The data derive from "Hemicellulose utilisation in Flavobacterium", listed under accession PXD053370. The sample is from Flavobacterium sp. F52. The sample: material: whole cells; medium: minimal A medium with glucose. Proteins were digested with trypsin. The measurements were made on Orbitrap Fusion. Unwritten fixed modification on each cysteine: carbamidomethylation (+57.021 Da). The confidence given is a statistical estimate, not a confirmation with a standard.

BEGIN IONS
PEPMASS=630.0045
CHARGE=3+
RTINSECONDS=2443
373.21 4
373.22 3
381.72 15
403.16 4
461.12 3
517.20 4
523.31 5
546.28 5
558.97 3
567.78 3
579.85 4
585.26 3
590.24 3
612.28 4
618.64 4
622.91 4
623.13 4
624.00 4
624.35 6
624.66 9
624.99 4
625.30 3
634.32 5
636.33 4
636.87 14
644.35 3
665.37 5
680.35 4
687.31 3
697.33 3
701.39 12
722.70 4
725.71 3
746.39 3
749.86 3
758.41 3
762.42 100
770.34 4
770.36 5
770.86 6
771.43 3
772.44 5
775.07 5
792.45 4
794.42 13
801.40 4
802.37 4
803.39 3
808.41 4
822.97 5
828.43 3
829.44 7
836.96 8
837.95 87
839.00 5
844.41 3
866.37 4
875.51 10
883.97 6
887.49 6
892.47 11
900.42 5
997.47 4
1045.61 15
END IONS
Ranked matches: {"NVSWENLGLIPNTFRK": "99%"}
Mods: none; Chemical formula: C86H134N24O24; Calculated mass: 1887.0003 Da; Precursor mass error: -4.6 ppm; Share of listed intensity explained: 61%; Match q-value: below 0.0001; From protein: UDP-N-acetylglucosamine 1-carboxyvinyltransferase (murA, A0ABY0M0L1); Observed mass: 1886.992 Da
Explained peaks:
- 381.72: y6++
- 403.16: int. SWE
- 517.20: int. SWEN
- 523.31: y9++
- 579.85: y10++
- 624.00: prec-H2O+++
- 636.87: y11++
- 665.37: y5
- 701.39: y12++
- 762.42: y6
- 794.42: y13++
- 829.44: y14-NH3++
- 837.95: y14++
- 875.51: y7
- 887.49: y15++
- 900.42: b8
- 1045.61: y9